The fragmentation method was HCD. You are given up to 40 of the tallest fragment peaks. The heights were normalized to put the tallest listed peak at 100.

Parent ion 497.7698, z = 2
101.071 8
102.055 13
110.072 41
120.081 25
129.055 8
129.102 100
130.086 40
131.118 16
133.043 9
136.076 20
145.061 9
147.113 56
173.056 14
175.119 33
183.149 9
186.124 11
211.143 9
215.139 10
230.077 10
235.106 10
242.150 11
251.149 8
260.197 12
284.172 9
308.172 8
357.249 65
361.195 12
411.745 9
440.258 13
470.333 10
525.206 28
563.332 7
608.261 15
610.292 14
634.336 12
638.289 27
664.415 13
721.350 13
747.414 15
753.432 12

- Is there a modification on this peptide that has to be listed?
  No, none to report.

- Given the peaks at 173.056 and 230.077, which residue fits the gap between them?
  Measured gap 57.021 versus residue mass 57.021: a match to glycine (G).

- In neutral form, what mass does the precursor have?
  Evaluating 2 × (m/z − 1.00728) gives 993.525 Da.

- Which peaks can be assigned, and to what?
  147.113 (y1 +K) | 260.197 (y2 +L) | 357.249 (y3 +P) | 470.333 (y4 +I) | 664.415 (y6 +GH) | 411.745 (y8^2+ +GT) | 440.258 (y9^2+ +G) | 173.056 (b2 +DG) | 230.077 (b3 +G) | 525.206 (b6 +TGH) | 638.289 (b7 +I) | 129.102 (y1-18) | 130.086 (y1-17) | 145.061 (a2) | 610.292 (a7) | 183.149 (int(IP-28)) | 211.143 (int(IP)) | 251.149 (int(HI)) | 308.172 (int(GHI)) | 110.072 (immonium H)

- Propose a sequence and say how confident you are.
  1. DGGTGHIPLK - 0.90

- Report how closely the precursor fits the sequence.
  Compared with the calculated m/z (497.7694), the error amounts to +0.7 ppm.

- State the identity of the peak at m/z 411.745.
  m/z 411.745 = y8^2+; the last 8 residues (GTGHIPLK), charge 2+.

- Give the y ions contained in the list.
  y1, y2, y3, y4, y6, y8 and y9.